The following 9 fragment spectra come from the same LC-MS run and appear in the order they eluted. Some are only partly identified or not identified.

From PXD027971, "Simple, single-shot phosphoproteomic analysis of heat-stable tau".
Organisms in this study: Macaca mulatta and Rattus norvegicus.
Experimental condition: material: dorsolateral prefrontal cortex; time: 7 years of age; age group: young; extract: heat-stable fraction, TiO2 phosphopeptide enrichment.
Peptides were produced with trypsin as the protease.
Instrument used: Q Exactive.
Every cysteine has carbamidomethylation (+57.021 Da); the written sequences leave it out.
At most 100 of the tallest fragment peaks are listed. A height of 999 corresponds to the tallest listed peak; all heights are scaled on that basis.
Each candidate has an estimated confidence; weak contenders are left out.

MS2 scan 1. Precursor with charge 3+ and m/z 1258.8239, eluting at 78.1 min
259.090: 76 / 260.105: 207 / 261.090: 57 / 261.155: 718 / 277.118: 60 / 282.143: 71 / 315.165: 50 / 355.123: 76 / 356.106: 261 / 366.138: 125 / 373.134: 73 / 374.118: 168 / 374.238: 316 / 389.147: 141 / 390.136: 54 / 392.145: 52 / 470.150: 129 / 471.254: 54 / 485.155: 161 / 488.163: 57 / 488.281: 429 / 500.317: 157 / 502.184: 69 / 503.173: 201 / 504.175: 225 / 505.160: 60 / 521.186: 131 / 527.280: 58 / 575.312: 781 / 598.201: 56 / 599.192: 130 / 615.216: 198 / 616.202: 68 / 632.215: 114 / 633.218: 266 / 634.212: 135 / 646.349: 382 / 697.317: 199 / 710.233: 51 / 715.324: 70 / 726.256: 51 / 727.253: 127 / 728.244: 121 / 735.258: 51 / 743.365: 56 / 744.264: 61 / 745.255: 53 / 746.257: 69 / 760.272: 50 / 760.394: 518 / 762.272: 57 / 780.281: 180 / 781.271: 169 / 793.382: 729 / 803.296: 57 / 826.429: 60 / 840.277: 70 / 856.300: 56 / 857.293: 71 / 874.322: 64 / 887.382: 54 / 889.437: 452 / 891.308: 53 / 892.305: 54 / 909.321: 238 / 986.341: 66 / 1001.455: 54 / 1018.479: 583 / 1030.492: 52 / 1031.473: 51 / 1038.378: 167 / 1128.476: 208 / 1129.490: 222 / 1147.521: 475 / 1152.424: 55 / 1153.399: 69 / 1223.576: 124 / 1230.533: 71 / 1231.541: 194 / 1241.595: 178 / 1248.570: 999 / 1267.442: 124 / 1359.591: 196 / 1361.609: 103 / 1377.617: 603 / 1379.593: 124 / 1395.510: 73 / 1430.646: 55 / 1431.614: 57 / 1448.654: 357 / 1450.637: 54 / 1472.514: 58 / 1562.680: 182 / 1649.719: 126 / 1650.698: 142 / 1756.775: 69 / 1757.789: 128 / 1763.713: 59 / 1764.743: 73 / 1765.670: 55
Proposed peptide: MQEDEFEQ[Deamidated]DNQEQEDDNSNAETEEENASNINK, 80%; or MQEDEFEQDN[Deamidated]QEQEDDNSNAETEEENASNINK, 20%
The doubt is over which residue is modified.
Measured neutral mass: 3773.450 Da
Ion assignments, taking the likeliest candidate: 259.090 [int(EQ[Deamidated])], 260.105 [b2], 261.155 [y2], 277.118 [int(EF)], 315.165 [y6-NH3++], 355.123 [int(QED-H2O)], 356.106 [int(EDE-H2O)], 373.134 [int(QED)], 374.118 [int(EDE)], 374.238 [y3], 389.147 [b3], 392.145 [int(DEF)], 471.254 [y4-NH3], 488.163 [int(EQ[Deamidated]DN)], 488.281 [y4], 504.175 [b4], 521.186 [int(EDEF)], 575.312 [y5], 615.216 [b5-H2O], 616.202 [b5-NH3], 633.218 [b5], 646.349 [y6], 743.365 [y7-NH3], 760.394 [y7], 762.272 [b6-H2O], 780.281 [b6], 889.437 [y8], 891.308 [b7-H2O], 892.305 [b7-NH3], 909.321 [b7], 1001.455 [y9-NH3], 1018.479 [y9], 1038.378 [b8], 1147.521 [y10], 1153.399 [b9], 1231.541 [y11-NH3], 1248.570 [y11], 1267.442 [b10], 1359.591 [y12-H2O], 1377.617 [y12], 1395.510 [b11], 1430.646 [y13-H2O], 1431.614 [y13-NH3], 1448.654 [y13], 1562.680 [y14], 1649.719 [y15]

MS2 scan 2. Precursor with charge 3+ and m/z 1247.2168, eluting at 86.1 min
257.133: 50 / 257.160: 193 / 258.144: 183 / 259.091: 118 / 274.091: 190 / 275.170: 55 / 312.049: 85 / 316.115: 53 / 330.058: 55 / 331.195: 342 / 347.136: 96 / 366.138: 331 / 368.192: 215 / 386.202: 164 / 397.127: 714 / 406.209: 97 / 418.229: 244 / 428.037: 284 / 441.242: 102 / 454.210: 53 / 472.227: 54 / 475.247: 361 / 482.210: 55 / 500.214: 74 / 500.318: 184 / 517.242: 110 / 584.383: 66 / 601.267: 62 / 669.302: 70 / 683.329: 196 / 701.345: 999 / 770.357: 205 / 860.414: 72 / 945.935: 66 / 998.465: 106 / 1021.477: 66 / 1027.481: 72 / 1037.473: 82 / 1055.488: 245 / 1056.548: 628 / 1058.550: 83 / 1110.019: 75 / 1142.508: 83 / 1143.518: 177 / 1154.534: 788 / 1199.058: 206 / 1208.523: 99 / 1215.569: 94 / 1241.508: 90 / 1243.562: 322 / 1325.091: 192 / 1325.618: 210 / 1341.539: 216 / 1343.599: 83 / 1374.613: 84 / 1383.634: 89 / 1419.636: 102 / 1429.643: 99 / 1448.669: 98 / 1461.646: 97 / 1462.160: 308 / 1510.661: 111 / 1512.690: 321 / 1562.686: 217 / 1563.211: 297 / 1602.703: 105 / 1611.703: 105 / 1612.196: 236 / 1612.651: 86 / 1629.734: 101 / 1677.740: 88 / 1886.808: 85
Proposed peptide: GLSQMTTSADTDVDTSKDKTESVTSGPMS[Phospho]PEGSPSK isolated at M+1, 90%
Mods: phosphorylation on S29; Theoretical neutral mass: 3737.6173 Da; Cleavages seen: 10 of 35; Measured neutral mass: 3738.629 Da (M+1 peak); Residues whose order the peaks leave open: G1-S3, S8-D12, V13-V23, T24-S29, P30-E31, P34-K36
Ion assignments: 258.144 [b3], 331.195 [y3], 347.136 [int(SQM)], 368.192 [b4-H2O], 386.202 [b4], 418.229 [y4], 475.247 [y5], 500.214 [b5-NH3], 517.242 [b5], 601.267 [b6-NH3], 683.329 [y7-H2O], 701.345 [y7], 770.357 [y8-H3PO4], 998.465 [y10-H3PO4], 1055.488 [y11-H3PO4], 1110.019 [y22-H3PO4++], 1142.508 [y12-H3PO4], 1143.518 [y12-H3PO4 13C], 1208.523 [b12], 1243.562 [y13-H3PO4], 1325.091 [y26-H3PO4++], 1341.539 [y13], 1429.643 [y15-H3PO4], 1461.646 [y29-H3PO4++], 1462.160 [y29-H3PO4++ 13C], 1510.661 [y29++], 1562.686 [y31-H3PO4++], 1602.703 [y31-H2O++], 1611.703 [y31++], 1612.196 [b32-H3PO4++]

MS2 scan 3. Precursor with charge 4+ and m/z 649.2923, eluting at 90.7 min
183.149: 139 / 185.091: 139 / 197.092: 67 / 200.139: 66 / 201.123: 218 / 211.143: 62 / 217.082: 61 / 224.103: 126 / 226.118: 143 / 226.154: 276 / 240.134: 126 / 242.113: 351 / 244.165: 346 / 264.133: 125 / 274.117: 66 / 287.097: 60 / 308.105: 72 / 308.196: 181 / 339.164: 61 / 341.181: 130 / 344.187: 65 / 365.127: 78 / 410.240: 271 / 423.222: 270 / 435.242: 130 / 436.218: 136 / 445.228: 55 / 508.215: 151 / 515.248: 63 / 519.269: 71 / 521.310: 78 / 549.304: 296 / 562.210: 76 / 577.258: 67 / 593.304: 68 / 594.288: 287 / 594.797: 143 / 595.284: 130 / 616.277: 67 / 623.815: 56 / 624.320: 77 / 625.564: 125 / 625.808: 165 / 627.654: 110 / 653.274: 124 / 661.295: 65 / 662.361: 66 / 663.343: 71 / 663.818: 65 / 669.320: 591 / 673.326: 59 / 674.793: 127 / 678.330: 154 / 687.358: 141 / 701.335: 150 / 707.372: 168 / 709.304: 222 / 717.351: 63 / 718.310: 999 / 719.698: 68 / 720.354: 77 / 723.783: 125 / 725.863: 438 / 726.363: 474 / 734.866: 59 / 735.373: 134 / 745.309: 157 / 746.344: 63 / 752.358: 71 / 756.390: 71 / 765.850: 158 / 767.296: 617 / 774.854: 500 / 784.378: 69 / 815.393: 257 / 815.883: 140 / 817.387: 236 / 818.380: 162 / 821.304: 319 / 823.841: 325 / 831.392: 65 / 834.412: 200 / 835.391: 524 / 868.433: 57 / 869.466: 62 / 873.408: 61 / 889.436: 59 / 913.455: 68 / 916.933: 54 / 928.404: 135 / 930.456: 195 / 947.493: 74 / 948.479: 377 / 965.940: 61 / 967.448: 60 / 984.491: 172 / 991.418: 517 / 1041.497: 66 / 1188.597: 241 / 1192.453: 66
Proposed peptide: GPSPPLNGNILSCSPDRRS[Phospho]PS[Phospho]PK isolated at M+1, 50%; or GPSPPLNGNILSCS[Phospho]PDRRSPS[Phospho]PK isolated at M+1, 30%; or GPSPPLNGN[Deamidated]ILSCS[Phospho]PDRRSPS[Phospho]PK, 10%; or GPSPPLN[Deamidated]GNILSCS[Phospho]PDRRSPS[Phospho]PK, 10%
Measured neutral mass: 2593.140 Da (M+1 peak)
Ion assignments, taking the likeliest candidate: 224.103 [b3-H2O], 226.154 [y2-H2O], 242.113 [b3], 244.165 [y2], 308.196 [int(PPL)], 339.164 [b4], 410.240 [y4-H3PO4], 436.218 [b5], 445.228 [y7-H3PO4++], 508.215 [y4], 521.310 [a6], 549.304 [b6], 577.258 [int(RRS[Phospho]P)], 593.304 [int(PPLNGN)], 663.343 [b7], 674.793 [y11-H3PO4++], 718.310 [y12-H3PO4++], 723.783 [y11++], 767.296 [y12++], 774.854 [y13-H3PO4++], 817.387 [b9-NH3], 823.841 [y13++], 831.392 [y14-H3PO4++], 834.412 [b9], 873.408 [b17-NH3++], 889.436 [y7-H3PO4], 916.933 [y16-H3PO4++], 928.404 [y15-H2O++], 930.456 [b10-NH3], 947.493 [b10]

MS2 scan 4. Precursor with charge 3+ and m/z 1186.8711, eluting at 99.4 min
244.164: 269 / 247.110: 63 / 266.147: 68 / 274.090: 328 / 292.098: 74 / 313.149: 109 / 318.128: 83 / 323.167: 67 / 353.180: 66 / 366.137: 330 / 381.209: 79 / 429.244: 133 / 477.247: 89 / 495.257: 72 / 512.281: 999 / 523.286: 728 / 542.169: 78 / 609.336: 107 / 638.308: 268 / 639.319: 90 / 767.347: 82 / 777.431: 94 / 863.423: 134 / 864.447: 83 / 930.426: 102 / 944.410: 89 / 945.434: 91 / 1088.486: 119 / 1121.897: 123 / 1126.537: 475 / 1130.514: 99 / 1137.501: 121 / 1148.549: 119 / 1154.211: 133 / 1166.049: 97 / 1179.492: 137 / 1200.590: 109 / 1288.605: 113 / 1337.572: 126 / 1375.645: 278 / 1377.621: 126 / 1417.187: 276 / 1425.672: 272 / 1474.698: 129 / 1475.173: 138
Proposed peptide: AKTQT[Phospho]PPASPAPQPTEERLPSS[Phospho]PVYEDAASFK isolated at M+1, 55%; or AKTQT[Phospho]PPASPAPQPTEERLPS[Phospho]SPVYEDAASFK isolated at M+1, 10%; or AKTQT[Phospho]PPASPAPQ[Deamidated]PT[Phospho]EERLPSSPVYEDAASFK, 10%; or AKTQT[Phospho]PPASPAPQPT[Phospho]EERLPSSPVYEDAASFK isolated at M+1, 5%; or something else, 20%
Measured neutral mass: 3557.591 Da (M+1 peak)
Ion assignments, taking the likeliest candidate: 266.147 [int(PPA)], 323.167 [int(PQP)], 353.180 [int(PPAS)], 381.209 [y3], 429.244 [b4], 512.281 [b5-H3PO4], 523.286 [y5], 609.336 [b6-H3PO4], 638.308 [y6], 767.347 [y7], 777.431 [b8-H3PO4], 864.447 [b9-H3PO4], 930.426 [y8], 944.410 [b9-H2O], 1126.537 [y10], 1130.514 [b11], 1166.049 [y20++], 1377.621 [y25++], 1474.698 [y27++]

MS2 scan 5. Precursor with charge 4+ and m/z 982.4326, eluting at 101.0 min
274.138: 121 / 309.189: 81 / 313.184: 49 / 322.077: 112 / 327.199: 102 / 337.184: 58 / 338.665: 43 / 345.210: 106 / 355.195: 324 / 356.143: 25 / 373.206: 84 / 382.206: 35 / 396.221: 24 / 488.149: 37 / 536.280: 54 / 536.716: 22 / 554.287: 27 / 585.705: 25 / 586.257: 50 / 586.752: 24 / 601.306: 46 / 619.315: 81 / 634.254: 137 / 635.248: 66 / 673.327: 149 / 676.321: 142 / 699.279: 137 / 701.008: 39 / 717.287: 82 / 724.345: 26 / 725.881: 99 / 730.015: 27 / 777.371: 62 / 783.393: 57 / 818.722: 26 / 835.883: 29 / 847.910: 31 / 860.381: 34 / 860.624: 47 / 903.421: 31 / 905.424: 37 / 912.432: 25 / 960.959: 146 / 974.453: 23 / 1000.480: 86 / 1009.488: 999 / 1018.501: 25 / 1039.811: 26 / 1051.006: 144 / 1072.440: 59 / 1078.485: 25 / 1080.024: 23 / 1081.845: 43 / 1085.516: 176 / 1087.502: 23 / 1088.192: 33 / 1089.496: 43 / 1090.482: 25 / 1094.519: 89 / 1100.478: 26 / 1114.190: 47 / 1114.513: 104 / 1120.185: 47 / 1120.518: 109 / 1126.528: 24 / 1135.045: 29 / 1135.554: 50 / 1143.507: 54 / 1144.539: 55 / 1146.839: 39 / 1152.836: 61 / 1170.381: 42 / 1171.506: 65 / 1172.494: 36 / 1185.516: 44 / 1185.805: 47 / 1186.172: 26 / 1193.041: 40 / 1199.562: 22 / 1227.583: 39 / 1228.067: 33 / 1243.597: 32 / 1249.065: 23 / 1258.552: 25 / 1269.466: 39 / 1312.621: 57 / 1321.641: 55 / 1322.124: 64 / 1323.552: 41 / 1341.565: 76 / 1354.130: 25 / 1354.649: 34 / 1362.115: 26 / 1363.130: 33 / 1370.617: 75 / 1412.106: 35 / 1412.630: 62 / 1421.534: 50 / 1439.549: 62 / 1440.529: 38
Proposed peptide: ATTVPGS[Phospho]PS[Phospho]KTPEEVST[Phospho]PPEEDRLYLQTPTSSER, 90%
Mods: phosphorylation on S7, phosphorylation on S9 and phosphorylation on T17; Theoretical neutral mass: 3925.6949 Da; Precursor error: +1.6 ppm; Cleavages seen: 15 of 33; Measured neutral mass: 3925.701 Da; Residues whose order the peaks leave open: A1-T3, P5-T11, P12-E14, S16-T17, R23-Y25, P29-R34
Ion assignments: 274.138 [b3], 309.189 [int(KTP-H2O)], 322.077 [int(PGS[Phospho])], 327.199 [int(KTP)], 338.665 [y6++], 345.210 [a4], 355.195 [b4-H2O], 356.143 [int(PEE)], 373.206 [b4], 634.254 [b12-NH3++], 673.327 [y17+++], 676.321 [y6], 725.881 [y12++], 777.371 [y7], 783.393 [y13++], 847.910 [y14++], 903.421 [y15-H2O++], 905.424 [y8], 912.432 [y15++], 960.959 [y16++], 1000.480 [y17-H2O++], 1009.488 [y17++], 1018.501 [y9], 1051.006 [y18-H3PO4++], 1089.496 [b11-H3PO4], 1094.519 [y19-H3PO4++], 1143.507 [y19++], 1193.041 [y20++], 1370.617 [y23++], 1412.630 [y24-NH3++]

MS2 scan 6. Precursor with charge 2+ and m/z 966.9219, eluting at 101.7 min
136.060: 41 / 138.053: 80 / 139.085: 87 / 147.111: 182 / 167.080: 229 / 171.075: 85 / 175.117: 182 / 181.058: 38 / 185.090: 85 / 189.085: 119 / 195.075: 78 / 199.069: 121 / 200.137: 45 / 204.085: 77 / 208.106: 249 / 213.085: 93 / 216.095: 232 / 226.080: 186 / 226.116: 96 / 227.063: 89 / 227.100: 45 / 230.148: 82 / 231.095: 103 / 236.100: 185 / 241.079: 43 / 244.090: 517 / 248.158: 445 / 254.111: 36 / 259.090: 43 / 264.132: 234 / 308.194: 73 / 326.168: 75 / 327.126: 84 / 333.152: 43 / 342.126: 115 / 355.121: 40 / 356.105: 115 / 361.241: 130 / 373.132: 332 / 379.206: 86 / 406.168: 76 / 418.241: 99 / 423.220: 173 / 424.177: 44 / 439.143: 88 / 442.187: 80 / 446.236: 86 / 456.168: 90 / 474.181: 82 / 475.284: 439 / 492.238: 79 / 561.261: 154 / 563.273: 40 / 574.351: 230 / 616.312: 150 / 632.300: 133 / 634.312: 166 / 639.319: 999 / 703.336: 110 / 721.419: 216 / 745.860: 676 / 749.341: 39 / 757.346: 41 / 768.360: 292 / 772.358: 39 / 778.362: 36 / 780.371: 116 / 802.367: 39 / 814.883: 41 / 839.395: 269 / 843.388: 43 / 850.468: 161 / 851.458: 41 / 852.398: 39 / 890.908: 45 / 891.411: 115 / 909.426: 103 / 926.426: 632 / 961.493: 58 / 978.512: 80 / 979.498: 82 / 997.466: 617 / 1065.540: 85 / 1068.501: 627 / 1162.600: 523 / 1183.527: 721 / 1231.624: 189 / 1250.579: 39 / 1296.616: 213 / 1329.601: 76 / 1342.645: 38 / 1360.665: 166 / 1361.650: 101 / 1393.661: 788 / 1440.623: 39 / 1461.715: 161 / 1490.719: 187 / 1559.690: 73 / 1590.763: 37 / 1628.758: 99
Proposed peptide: TSSS[Phospho]PPIDAASAEPYGFR, 95%
Mods: phosphorylation on S4; Theoretical neutral mass: 1931.8302 Da; Precursor error: -0.5 ppm; Cleavages seen: 13 of 17; Measured neutral mass: 1931.829 Da; Specificity: one end was not made by the enzyme; Residues whose order the peaks leave open: T1-S2, S3-S4, P14-Y15, G16-F17
Ion assignments: 171.075 [b2-H2O], 175.117 [y1], 189.085 [b2], 227.100 [int(EP)], 308.194 [int(PPI)], 326.168 [int(PID)], 379.206 [y3], 423.220 [int(PPID)], 442.187 [b5-H3PO4], 639.319 [y5], 745.860 [y14++], 768.360 [y6], 780.371 [y15-H3PO4++], 839.395 [y7], 909.426 [b10-H3PO4], 926.426 [y8], 997.466 [y9], 1068.501 [y10], 1183.527 [y11], 1296.616 [y12], 1393.661 [y13], 1490.719 [y14]

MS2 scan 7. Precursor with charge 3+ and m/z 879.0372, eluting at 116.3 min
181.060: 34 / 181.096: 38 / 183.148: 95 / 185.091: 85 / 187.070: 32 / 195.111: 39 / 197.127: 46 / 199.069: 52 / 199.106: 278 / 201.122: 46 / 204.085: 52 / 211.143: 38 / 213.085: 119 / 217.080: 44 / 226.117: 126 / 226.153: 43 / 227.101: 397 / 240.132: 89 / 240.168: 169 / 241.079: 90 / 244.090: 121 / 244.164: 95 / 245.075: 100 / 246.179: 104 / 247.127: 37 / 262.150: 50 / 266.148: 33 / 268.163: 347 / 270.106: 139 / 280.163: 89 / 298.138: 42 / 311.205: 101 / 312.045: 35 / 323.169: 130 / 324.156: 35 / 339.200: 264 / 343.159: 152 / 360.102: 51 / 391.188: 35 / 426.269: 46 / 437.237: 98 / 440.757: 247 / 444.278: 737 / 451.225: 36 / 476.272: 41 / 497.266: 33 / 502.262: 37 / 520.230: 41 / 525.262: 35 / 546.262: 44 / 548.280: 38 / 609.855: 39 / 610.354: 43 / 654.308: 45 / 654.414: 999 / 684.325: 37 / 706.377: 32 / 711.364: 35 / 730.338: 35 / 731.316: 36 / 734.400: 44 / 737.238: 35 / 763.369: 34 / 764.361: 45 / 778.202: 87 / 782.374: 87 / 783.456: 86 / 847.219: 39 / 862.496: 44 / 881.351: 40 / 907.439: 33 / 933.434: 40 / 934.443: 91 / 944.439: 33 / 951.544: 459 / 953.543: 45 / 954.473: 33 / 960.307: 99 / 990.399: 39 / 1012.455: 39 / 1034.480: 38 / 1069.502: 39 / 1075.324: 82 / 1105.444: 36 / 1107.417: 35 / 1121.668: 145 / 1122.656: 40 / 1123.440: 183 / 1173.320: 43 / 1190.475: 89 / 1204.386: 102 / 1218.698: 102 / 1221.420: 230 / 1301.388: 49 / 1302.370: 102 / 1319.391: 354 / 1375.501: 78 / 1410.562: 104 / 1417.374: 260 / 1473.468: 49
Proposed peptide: KGS[Phospho]S[Phospho]EES[Phospho]LDEDPGLAPEPLPTVK, 95%
Mods: phosphorylation on S3, phosphorylation on S4 and phosphorylation on S7; Theoretical neutral mass: 2634.0792 Da; Precursor error: +4.0 ppm; Cleavages seen: 9 of 22; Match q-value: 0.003; Measured neutral mass: 2634.090 Da; Residues whose order the peaks leave open: K1-E6, S7-D9, E10-D11, P12-L14, P18-L19, P20-T21, V22-K23
Ion assignments: 181.096 [int(PT-H2O)], 183.148 [int(PL-CO)], 185.091 [int(DP-CO)], 199.106 [int(PT)], 201.122 [int(TV)], 211.143 [int(PL)], 213.085 [int(DP)], 217.080 [int(DE-CO)], 227.101 [int(PE)], 245.075 [int(DE)], 246.179 [y2], 268.163 [int(PGL)], 270.106 [int(DPG)], 298.138 [int(APE)], 339.200 [int(PGLA)], 360.102 [int(DED)], 426.269 [y4-H2O], 437.237 [int(PEPL)], 440.757 [y8++], 444.278 [y4], 476.272 [y9++], 609.855 [y12++], 610.354 [y12++ 13C], 654.414 [y6], 737.238 [b13-H3PO4++], 778.202 [b6], 783.456 [y7], 847.219 [b7-H3PO4], 862.496 [y8-H2O], 951.544 [y9], 960.307 [b8-H3PO4], 1075.324 [b9-H3PO4], 1173.320 [b9], 1204.386 [b10-H3PO4], 1218.698 [y12], 1319.391 [b11-H3PO4], 1417.374 [b11], 1473.468 [b13-H3PO4]

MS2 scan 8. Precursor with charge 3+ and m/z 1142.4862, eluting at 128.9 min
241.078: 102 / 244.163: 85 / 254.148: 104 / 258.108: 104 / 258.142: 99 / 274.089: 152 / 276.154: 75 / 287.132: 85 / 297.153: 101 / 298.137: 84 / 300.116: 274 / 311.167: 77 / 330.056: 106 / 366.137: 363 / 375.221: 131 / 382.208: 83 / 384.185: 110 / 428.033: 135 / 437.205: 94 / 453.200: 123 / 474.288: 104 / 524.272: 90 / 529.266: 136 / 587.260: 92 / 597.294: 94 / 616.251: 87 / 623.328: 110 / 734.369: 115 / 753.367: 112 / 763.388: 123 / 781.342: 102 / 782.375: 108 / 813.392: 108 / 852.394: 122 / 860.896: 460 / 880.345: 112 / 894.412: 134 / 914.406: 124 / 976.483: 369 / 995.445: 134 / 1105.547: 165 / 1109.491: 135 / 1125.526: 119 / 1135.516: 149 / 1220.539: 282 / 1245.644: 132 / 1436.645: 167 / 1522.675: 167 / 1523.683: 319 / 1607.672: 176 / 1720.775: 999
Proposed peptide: SGAGSS[Phospho]PETKEQNS[Phospho]ALPTSSQDEELMEVVEK isolated at M+1, 25%; or SGAGS[Phospho]S[Phospho]PETKEQNSALPTSSQDEELMEVVEK isolated at M+1, 20%; or S[Phospho]GAGSS[Phospho]PETKEQNSALPTSSQDEELMEVVEK isolated at M+1, 15%; or SGAGS[Phospho]SPETKEQNS[Phospho]ALPTSSQDEELMEVVEK isolated at M+1, 10%; or something else, 30%
The doubt is over which residue is modified.
Measured neutral mass: 3424.437 Da (M+1 peak)
Ion assignments, taking the likeliest candidate: 258.142 [y2-H2O], 276.154 [y2], 375.221 [y3], 474.288 [y4], 616.251 [int(PTSSQD)], 734.369 [y6], 860.896 [y15++], 976.483 [y8], 1105.547 [y9], 1109.491 [parent-H3PO4+++], 1522.675 [y13], 1523.683 [y13 13C], 1720.775 [y15]

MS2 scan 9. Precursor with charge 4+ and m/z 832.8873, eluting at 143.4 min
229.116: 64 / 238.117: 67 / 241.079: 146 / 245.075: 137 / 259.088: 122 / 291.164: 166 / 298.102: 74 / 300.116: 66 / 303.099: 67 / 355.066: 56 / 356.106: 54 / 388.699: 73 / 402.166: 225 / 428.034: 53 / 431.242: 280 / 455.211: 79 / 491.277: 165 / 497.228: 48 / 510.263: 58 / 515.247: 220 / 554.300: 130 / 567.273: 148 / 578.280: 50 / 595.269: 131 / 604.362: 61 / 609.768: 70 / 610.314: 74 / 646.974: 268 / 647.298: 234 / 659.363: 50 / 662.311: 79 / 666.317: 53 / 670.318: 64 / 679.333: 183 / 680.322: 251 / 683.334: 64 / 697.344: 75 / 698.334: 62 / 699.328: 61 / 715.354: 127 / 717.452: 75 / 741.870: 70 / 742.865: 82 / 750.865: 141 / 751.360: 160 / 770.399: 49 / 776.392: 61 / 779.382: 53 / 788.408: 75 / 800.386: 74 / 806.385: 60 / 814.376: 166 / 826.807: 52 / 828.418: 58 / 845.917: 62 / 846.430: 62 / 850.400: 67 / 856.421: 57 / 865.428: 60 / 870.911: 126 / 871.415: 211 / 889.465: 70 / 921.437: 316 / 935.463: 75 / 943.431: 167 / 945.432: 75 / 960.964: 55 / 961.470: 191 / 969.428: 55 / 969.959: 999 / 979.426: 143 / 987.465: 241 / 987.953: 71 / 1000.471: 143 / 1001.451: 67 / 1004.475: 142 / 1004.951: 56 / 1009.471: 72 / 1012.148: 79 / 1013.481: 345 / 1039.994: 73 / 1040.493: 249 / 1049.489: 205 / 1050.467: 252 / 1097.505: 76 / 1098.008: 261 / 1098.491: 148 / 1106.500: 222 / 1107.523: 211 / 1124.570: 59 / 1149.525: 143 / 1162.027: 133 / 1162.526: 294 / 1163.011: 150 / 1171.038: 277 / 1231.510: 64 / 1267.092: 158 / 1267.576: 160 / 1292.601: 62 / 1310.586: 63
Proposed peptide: TPPSNLSPIEDAS[Phospho]PTEELRQAAEMEELHR isolated at M+1, 95%
Mods: phosphorylation on S13; Theoretical neutral mass: 3326.5126 Da; Cleavages seen: 13 of 28; Measured neutral mass: 3327.520 Da (M+1 peak); Residues whose order the peaks leave open: T1-N5, I9-S13, L18-A22, E26-R29
Ion assignments: 455.211 [int(PIED)], 497.228 [b5], 554.300 [y4], 610.314 [b6], 646.974 [y16+++], 666.317 [y5-NH3], 679.333 [b7-H2O], 680.322 [b7-NH3], 683.334 [y5], 697.344 [b7], 741.870 [y12++], 776.392 [b8-H2O], 806.385 [y13++], 814.376 [y6], 870.911 [y14++], 871.415 [y14++ 13C], 889.465 [b9-H2O], 921.437 [y15++], 943.431 [y7], 960.964 [y16-H2O++], 961.470 [y16-H2O++ 13C], 969.959 [y16++], 1004.475 [y17-H3PO4++], 1039.994 [y18-H3PO4++], 1040.493 [y18-H3PO4++ 13C], 1097.505 [y19-H3PO4++], 1098.008 [y19-H3PO4++ 13C], 1162.027 [y20-H3PO4++], 1162.526 [y20-H3PO4++ 13C], 1267.092 [y22-H3PO4++], 1267.576 [y21++], 1310.586 [y23-H3PO4++]